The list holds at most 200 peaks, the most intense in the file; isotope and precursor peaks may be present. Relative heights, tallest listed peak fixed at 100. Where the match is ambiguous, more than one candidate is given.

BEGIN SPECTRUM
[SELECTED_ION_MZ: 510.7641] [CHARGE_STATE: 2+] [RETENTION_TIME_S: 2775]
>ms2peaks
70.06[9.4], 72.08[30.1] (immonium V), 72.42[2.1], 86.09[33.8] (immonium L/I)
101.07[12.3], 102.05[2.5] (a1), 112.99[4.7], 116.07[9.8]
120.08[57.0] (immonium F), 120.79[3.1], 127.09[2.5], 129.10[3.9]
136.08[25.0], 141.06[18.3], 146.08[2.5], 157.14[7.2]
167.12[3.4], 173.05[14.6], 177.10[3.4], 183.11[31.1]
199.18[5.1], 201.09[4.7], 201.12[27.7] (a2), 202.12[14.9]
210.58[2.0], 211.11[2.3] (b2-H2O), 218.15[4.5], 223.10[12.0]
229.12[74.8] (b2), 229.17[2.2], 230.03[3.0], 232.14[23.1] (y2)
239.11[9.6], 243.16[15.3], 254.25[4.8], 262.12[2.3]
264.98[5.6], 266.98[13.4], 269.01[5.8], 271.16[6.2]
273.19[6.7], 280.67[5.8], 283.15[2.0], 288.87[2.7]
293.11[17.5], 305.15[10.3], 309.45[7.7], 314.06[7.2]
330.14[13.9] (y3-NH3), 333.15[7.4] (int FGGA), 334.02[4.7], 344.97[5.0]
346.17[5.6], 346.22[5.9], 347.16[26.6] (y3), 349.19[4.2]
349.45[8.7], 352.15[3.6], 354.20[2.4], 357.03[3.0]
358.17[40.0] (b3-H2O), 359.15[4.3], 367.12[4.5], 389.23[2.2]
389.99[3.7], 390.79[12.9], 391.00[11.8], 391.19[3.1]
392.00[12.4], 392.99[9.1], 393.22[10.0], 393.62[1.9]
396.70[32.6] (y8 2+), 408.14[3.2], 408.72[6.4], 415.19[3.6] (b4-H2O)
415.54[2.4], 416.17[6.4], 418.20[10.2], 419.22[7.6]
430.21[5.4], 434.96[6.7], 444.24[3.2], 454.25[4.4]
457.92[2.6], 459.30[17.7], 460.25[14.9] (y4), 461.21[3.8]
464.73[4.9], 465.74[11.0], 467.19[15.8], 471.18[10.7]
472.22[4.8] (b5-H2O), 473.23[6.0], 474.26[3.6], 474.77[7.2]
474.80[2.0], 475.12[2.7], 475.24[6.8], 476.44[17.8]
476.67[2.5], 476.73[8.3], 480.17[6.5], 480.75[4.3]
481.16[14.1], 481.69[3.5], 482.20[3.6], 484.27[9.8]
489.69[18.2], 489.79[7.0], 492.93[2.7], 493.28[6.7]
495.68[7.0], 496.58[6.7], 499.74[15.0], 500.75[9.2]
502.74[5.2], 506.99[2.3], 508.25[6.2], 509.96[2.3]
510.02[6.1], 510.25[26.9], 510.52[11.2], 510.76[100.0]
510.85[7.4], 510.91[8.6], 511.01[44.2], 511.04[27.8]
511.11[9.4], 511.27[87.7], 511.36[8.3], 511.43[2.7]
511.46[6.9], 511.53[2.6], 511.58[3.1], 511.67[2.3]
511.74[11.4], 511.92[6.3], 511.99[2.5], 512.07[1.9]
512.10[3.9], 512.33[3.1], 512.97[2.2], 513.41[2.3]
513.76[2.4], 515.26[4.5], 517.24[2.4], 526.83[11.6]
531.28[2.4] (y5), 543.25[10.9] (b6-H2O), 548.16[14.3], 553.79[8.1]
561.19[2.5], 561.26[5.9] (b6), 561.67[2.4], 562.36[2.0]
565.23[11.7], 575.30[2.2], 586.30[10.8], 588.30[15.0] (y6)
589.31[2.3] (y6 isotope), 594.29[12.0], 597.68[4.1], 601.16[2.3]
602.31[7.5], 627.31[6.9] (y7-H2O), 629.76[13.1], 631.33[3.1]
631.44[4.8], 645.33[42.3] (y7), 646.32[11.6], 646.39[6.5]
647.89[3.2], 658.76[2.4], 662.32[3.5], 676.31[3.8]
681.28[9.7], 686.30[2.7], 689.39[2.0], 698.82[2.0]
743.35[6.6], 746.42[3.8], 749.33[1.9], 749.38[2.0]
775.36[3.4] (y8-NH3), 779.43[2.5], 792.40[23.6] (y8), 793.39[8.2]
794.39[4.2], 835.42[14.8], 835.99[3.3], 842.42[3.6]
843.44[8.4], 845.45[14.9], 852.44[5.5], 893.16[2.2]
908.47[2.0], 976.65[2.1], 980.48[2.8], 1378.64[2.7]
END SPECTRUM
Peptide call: EVFGGALDGR, 90%
Formula: C44H69N13O15
Monoisotopic mass: 1019.5036 Da
Precursor mass error: +9.8 ppm
Matched intensity: 27%
Bond coverage: 7 of 9
Taxon: Haloferax mediterranei
Precursor neutral mass: 1019.514 Da

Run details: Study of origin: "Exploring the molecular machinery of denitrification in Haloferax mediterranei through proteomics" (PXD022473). The sample analysed here came from Haloferax mediterranei ATCC 33500. The sample: strain: R-4 (ATCC 33500); material: membrane fraction (detergent micelles); genotype: wild type; treatment: anaerobic with 50 mM nitrate (denitrifying); time: 6 days anaerobic incubation; medium: 20% salt water with 0.5% yeast extract; extract: Triton X-100 solubilised membrane proteins; method: reversed-phase peptide LC, positive ESI QTOF, Auto MS/MS. Digestion: trypsin. Fragmentation mode: CID.